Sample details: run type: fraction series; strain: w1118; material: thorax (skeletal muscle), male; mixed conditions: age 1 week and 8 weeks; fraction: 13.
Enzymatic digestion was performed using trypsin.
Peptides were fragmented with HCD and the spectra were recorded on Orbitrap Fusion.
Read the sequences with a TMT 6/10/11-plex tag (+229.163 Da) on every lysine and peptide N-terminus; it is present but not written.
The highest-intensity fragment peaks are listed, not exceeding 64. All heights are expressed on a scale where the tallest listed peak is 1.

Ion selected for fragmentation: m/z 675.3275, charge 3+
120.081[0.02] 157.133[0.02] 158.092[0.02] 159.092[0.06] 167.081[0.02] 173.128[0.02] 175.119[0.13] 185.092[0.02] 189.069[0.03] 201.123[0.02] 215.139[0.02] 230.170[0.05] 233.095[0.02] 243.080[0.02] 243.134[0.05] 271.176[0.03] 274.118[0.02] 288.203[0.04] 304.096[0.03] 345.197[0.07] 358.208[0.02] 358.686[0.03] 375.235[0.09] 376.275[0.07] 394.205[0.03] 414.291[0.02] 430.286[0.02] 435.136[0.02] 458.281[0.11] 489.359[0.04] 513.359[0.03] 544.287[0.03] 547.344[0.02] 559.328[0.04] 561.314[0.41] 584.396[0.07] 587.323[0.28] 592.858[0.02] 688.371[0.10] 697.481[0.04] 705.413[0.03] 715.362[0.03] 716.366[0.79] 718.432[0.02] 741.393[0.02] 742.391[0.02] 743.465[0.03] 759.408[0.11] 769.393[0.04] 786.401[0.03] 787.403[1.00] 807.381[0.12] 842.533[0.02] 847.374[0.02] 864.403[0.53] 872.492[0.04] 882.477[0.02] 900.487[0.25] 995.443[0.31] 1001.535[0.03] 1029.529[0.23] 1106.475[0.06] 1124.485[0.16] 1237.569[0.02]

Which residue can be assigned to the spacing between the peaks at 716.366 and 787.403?
Measured gap 71.037 versus residue mass 71.037: a match to alanine (A).

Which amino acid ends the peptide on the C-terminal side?
Arginine, symbol R.

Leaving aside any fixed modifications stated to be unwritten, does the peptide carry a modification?
None.

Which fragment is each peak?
{"y1 +R": 175.119, "y2 +L": 288.203, "y3 +S": 375.235, "y4 +W": 561.314, "y6 +MD": 807.381, "y7 +G": 864.403, "y8 +M": 995.443, "y9 +E": 1124.485, "y10 +L": 1237.569, "b1 +D": 345.197, "b2 +L": 458.281, "b3 +E": 587.323, "b4 +E": 716.366, "b5 +A": 787.403, "b6 +L": 900.487, "b7 +E": 1029.529, "y1-NH3": 158.092, "y2-NH3": 271.176, "y3-NH3": 358.208, "y4-NH3": 544.287, "y7-NH3": 847.374, "y9-H2O": 1106.475, "b5-H2O": 769.393, "b6-H2O": 882.477, "a2": 430.286, "a3": 559.328, "a4": 688.371, "a5": 759.408, "a6": 872.492, "a7": 1001.535, "int. SL-CO": 173.128, "int. MG": 189.069, "int. SL": 201.123, "int. LE-CO": 215.139, "int. LE": 243.134, "int. WS": 274.118, "int. GMD": 304.096, "int. MGMD": 435.136, "imm. W": 159.092, "cleaved tag": 230.170}

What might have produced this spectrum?
DLEEALEMGMDWSLR
ID confidence: 0.99

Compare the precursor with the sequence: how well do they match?
The expected m/z is 675.3271, making the error +0.7 ppm.